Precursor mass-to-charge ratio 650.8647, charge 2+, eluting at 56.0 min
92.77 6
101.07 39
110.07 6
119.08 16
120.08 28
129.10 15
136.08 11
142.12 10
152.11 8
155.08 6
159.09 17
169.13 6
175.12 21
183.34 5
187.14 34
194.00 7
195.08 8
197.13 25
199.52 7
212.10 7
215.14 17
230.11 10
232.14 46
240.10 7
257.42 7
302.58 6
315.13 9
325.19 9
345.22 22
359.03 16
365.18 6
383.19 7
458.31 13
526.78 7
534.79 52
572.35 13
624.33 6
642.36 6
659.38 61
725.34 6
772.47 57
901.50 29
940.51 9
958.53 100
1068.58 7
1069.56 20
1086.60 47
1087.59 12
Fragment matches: 175.12 (y1 +R), 232.14 (y2 +G), 345.22 (y3 +I), 458.31 (y4 +L), 572.35 (y5 +N), 659.38 (y6 +S), 772.47 (y7 +L), 901.50 (y8 +E), 958.53 (y9 +G), 1086.60 (y10 +Q), 215.14 (b2 +LT), 940.51 (y9-H2O), 1068.58 (y10-H2O), 1069.56 (y10-NH3), 534.79 (y10-H2O(2+)), 197.13 (b2-H2O), 325.19 (b3-H2O), 383.19 (b4-NH3), 624.33 (b6-H2O), 187.14 (a2), 212.10 (internal TQ-H2O), 230.11 (internal TQ), 315.13 (internal QGE), 101.07 (imm(Q))
First choice: LTQGELSNLIGR
Est. probability: 0.99
Other contenders: -
PTMs: none | Chemical formula: C55H97N17O19 | Calculated mass: 1299.7147 Da | Error: +0.1 ppm | Intensity explained: 74% | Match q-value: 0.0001 | Species: Aspergillus brasiliensis | Measured neutral mass: 1299.715 Da | Residues whose order the peaks leave open: L1-T2

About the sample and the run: The specimen is from Aspergillus brasiliensis CBS 101740. The sample: strain: CBS 101740; material: conidia; treatment: untreated control; dose: 0 J/cm2. The peptides result from digestion with trypsin. The instrument in this experiment was Q Exactive HF.